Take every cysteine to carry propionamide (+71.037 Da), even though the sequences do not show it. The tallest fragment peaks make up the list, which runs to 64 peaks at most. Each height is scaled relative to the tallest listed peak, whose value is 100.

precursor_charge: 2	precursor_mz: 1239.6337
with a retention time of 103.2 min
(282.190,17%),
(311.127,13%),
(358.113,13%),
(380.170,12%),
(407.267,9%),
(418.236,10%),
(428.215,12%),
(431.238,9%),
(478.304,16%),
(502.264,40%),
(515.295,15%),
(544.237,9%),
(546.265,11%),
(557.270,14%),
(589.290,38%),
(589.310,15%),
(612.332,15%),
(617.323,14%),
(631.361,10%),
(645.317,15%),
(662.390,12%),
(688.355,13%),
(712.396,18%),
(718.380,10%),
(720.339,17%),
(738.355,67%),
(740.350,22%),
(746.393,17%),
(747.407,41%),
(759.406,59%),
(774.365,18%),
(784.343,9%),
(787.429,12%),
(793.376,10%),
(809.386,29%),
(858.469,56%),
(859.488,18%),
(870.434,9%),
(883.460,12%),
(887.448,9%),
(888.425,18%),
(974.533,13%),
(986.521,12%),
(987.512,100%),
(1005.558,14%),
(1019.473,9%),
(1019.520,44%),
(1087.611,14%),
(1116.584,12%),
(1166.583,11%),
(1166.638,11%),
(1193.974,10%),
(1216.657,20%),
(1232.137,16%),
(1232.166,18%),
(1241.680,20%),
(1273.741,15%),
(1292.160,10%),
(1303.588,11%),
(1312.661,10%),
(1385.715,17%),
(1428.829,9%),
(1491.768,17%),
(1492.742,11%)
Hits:
#1 IVAFADAAVEPIDFPIAPVYAASM 90%
Molecular formula: C117H176N24O33S
Theoretical neutral mass: 2477.2552 Da
Bonds covered: 9 of 23
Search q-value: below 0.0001
From protein: Acetyl-CoA acetyltransferase, mitochondrial (ACAT1, P24752)
Position in protein: 312-335
Peptide ends: one end was not made by the enzyme
Assigned peaks: 987.512 is b10, 738.355 is y7, 759.406 is b8, 858.469 is b9, 1019.520 is y10, 502.264 is int(PVYAA), 809.386 is y8, 720.339 is y7-H2O, 1491.768 is y14, 478.304 is int(PIAPV), 617.323 is b6, 688.355 is b7, 1166.583 is y11, 1312.661 is b13

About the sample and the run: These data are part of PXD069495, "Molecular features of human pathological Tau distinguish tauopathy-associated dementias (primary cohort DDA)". Sample source (organism): Homo sapiens. Sample conditions: material: cerebral cortex; clinical group: chronic traumatic encephalopathy; extract: sarkosyl-insoluble fraction. Enzyme: trypsin. Data acquired on timsTOF Pro.